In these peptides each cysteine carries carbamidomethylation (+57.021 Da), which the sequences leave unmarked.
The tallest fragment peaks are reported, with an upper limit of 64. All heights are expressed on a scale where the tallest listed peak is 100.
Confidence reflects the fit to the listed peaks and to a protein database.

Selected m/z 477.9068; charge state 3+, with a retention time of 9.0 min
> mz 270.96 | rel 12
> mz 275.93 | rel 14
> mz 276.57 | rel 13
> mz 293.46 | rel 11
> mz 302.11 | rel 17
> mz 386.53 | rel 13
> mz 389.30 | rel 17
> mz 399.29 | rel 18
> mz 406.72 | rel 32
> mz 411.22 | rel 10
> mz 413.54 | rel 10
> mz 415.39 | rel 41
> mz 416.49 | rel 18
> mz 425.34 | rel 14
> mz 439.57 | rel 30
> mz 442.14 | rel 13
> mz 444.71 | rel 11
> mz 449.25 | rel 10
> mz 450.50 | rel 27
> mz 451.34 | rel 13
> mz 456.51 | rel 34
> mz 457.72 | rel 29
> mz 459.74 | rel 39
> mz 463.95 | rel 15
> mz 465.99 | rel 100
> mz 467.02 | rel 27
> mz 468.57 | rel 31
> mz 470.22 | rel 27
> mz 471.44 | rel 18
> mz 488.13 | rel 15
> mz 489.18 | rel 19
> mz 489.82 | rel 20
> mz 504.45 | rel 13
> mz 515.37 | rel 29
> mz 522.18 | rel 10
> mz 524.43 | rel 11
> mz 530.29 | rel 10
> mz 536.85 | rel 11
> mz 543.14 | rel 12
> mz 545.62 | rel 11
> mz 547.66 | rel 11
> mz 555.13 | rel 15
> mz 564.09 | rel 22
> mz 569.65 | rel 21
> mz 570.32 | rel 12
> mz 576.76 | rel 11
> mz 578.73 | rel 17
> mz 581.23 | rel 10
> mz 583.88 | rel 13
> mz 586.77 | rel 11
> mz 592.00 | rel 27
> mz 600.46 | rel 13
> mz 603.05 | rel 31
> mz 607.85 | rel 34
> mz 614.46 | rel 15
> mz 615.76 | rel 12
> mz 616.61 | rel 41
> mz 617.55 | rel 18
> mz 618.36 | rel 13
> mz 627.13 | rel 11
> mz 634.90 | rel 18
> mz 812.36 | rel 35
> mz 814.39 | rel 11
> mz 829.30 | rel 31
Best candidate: AKAANM[Oxidation]PNDNITR
Match confidence: confident
Other contenders: -
Modified residues: oxidation on M6 | Elemental formula: C57H98N20O21S | Precursor error: +3.5 ppm | Explained intensity: 21% | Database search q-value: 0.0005 | Source protein: Probable transcriptional regulatory protein C8U37_109109 (C8U37_109109, A0A2T5IKK8) | Residues: 56-68 | Neutral mass: 1430.699 Da | Order not fixed by the main ion series: A1-K2, N5-M6, P7-N8, D9-N10, T12-R13
Peak labels:
> mz 270.96 | rel 12 | annotation b3
> mz 275.93 | rel 14 | annotation y2
> mz 276.57 | rel 13 | annotation unassigned
> mz 293.46 | rel 11 | annotation unassigned
> mz 302.11 | rel 17 | annotation b6^2+
> mz 386.53 | rel 13 | annotation unassigned
> mz 389.30 | rel 17 | annotation y3
> mz 399.29 | rel 18 | annotation unassigned
> mz 406.72 | rel 32 | annotation unassigned
> mz 411.22 | rel 10 | annotation unassigned
> mz 413.54 | rel 10 | annotation unassigned
> mz 415.39 | rel 41 | annotation y7^2+
> mz 416.49 | rel 18 | annotation unassigned
> mz 425.34 | rel 14 | annotation unassigned
> mz 439.57 | rel 30 | annotation unassigned
> mz 442.14 | rel 13 | annotation unassigned
> mz 444.71 | rel 11 | annotation unassigned
> mz 449.25 | rel 10 | annotation unassigned
> mz 450.50 | rel 27 | annotation unassigned
> mz 451.34 | rel 13 | annotation unassigned
> mz 456.51 | rel 34 | annotation unassigned
> mz 457.72 | rel 29 | annotation unassigned
> mz 459.74 | rel 39 | annotation unassigned
> mz 463.95 | rel 15 | annotation unassigned
> mz 465.99 | rel 100 | annotation unassigned
> mz 467.02 | rel 27 | annotation unassigned
> mz 468.57 | rel 31 | annotation unassigned
> mz 470.22 | rel 27 | annotation unassigned
> mz 471.44 | rel 18 | annotation unassigned
> mz 488.13 | rel 15 | annotation unassigned
> mz 489.18 | rel 19 | annotation unassigned
> mz 489.82 | rel 20 | annotation unassigned
> mz 504.45 | rel 13 | annotation unassigned
> mz 515.37 | rel 29 | annotation unassigned
> mz 522.18 | rel 10 | annotation b10^2+
> mz 524.43 | rel 11 | annotation unassigned
> mz 530.29 | rel 10 | annotation unassigned
> mz 536.85 | rel 11 | annotation unassigned
> mz 543.14 | rel 12 | annotation unassigned
> mz 545.62 | rel 11 | annotation y9^2+
> mz 547.66 | rel 11 | annotation unassigned
> mz 555.13 | rel 15 | annotation unassigned
> mz 564.09 | rel 22 | annotation unassigned
> mz 569.65 | rel 21 | annotation unassigned
> mz 570.32 | rel 12 | annotation unassigned
> mz 576.76 | rel 11 | annotation unassigned
> mz 578.73 | rel 17 | annotation b11^2+
> mz 581.23 | rel 10 | annotation y10^2+
> mz 583.88 | rel 13 | annotation unassigned
> mz 586.77 | rel 11 | annotation unassigned
> mz 592.00 | rel 27 | annotation unassigned
> mz 600.46 | rel 13 | annotation unassigned
> mz 603.05 | rel 31 | annotation b6
> mz 607.85 | rel 34 | annotation unassigned
> mz 614.46 | rel 15 | annotation unassigned
> mz 615.76 | rel 12 | annotation unassigned
> mz 616.61 | rel 41 | annotation y11^2+
> mz 617.55 | rel 18 | annotation unassigned
> mz 618.36 | rel 13 | annotation unassigned
> mz 627.13 | rel 11 | annotation unassigned
> mz 634.90 | rel 18 | annotation unassigned
> mz 812.36 | rel 35 | annotation unassigned
> mz 814.39 | rel 11 | annotation b8
> mz 829.30 | rel 31 | annotation y7

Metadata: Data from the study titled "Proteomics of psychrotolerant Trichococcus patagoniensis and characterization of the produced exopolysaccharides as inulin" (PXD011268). Organism(s): Trichococcus patagoniensis. Conditions of this sample: strain: DSM 18806T; material: cells; treatment: growth at 30 °C; extract: French press lysate, in-gel tryptic digest; fraction: gel slice c. Digestion of the proteins employed trypsin. Instrument = LTQ Orbitrap; fragmentation = CID. Expect fragment mass errors of up to 0.5 m/z.